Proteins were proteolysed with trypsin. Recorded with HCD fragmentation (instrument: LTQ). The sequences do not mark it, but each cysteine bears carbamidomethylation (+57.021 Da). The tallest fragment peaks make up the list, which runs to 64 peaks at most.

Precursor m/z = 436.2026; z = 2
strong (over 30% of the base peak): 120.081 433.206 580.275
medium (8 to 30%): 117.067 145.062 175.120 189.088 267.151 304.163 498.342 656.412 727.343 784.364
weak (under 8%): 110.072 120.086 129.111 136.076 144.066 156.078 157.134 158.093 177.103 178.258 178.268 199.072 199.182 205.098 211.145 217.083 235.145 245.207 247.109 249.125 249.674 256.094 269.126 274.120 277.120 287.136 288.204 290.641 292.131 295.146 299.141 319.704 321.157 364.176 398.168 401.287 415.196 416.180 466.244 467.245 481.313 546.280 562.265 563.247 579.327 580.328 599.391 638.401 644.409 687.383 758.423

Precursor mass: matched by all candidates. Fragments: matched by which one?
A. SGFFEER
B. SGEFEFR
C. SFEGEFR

Option A.

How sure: confident, 99%
Fragment ions: 175.120 y1+; 304.163 y2+; 433.206 y3+; 580.275 y4+; 290.641 y4++; 727.343 y5+; 364.176 y5++; 784.364 y6+; 145.062 b2+; 292.131 b3+; 158.093 y1-NH3+; 287.136 y2-NH3+; 415.196 y3-H2O+; 416.180 y3-NH3+; 562.265 y4-H2O+; 563.247 y4-NH3+; 274.120 b3-H2O+; 117.067 a2+; 177.103 int GF-CO; 205.098 int GF; 249.125 int FE-CO; 267.151 int FF-CO; 277.120 int FE; 295.146 int FF; 120.081 Imm-F